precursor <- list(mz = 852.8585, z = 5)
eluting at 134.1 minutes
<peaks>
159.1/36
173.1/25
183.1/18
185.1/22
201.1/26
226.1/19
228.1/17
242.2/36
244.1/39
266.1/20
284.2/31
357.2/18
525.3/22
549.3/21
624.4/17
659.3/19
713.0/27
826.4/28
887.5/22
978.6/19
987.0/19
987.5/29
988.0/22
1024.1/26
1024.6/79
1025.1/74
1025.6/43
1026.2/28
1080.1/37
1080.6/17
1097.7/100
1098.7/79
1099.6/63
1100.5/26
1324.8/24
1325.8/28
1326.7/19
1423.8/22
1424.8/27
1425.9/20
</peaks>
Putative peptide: VTGWGNLRETWTTNINEIQPSVLQVVNLPIVERPVC[+57.0215]K
Confidence in the match: 90%
Mods: carbamidomethylation on C36
Molecular formula: C190H307N53O56S
Calculated monoisotopic mass: 4259.2525 Da
Mass error: +0.8 ppm
Intensity explained: 34%
Source protein: Prothrombin (F2, P19221)
Taxon: Mus musculus
Neutral mass: 4259.256 Da
Residues the ladder does not order: V1-T2, G3-E17, I18-Q19, P20-V25, N27-L28, P29-I30, V31-E32, R33-K37
Fragment ions:
| m/z | ion |
|---|---|
| 159.1 | imm W |
| 173.1 | a2 |
| 183.1 | b2-H2O |
| 201.1 | b2 |
| 659.3 | y5 |
| 887.5 | y7 |
| 987.0 | b17(2+) |
| 1024.1 | y18(2+) |
| 1080.6 | y9-NH3 |
| 1097.7 | y9 |
| 1098.7 | y9 iso1 |
| 1324.8 | y11 |
| 1423.8 | y12 |

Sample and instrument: The material is from Mus musculus. Digestion of the proteins employed trypsin. The fragment scans are low resolution (about ±0.5 m/z).